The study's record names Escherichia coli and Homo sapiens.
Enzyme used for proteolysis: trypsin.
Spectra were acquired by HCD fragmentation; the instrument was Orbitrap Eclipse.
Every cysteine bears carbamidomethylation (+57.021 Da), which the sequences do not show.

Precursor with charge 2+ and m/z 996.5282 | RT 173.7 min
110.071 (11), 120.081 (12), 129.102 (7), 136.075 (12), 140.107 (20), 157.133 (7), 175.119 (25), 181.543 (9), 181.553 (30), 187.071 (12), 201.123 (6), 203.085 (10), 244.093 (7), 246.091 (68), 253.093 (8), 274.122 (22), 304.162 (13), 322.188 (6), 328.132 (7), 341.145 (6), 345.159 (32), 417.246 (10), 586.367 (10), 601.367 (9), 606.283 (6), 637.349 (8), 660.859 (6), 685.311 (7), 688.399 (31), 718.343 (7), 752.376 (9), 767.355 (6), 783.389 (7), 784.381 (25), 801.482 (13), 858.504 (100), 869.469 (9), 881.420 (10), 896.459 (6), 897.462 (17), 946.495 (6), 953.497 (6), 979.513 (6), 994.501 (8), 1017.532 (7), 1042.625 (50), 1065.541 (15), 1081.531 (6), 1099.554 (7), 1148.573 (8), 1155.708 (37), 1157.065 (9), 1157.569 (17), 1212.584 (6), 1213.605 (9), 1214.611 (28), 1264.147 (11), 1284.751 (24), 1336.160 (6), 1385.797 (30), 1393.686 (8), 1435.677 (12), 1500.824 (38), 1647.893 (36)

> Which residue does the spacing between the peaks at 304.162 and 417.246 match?
gap=113.084; residue=leucine or isoleucine (L/I); residue mass=113.084

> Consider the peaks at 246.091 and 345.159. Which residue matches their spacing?
The gap is 99.068, which matches valine (V), residue mass 99.068.

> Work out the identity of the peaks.
175.119 (y1+ +R), 304.162 (y2+ +E), 417.246 (y3+ +I), 601.367 (y4+ +K[Propionyl]), 688.399 (y5+ +S), 801.482 (y6+ +L), 858.504 (y7+ +G), 1042.625 (y8+ +K[Propionyl]), 1155.708 (y9+ +L), 1284.751 (y10+ +E), 1385.797 (y11+ +T), 1500.824 (y12+ +D), 1647.893 (y13+ +F), 246.091 (b2+ +MN), 345.159 (b3+ +V), 328.132 (b3-NH3+), 201.123 (int(LS)), 120.081 (immonium F)

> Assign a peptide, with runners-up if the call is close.
1. MNVFDTELK[Propionyl]GLSK[Propionyl]IER | 90%

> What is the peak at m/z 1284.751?
The identity of the m/z 1284.751 peak is y10+: the last 10 residues (ELKGLSKIER), charge 1+.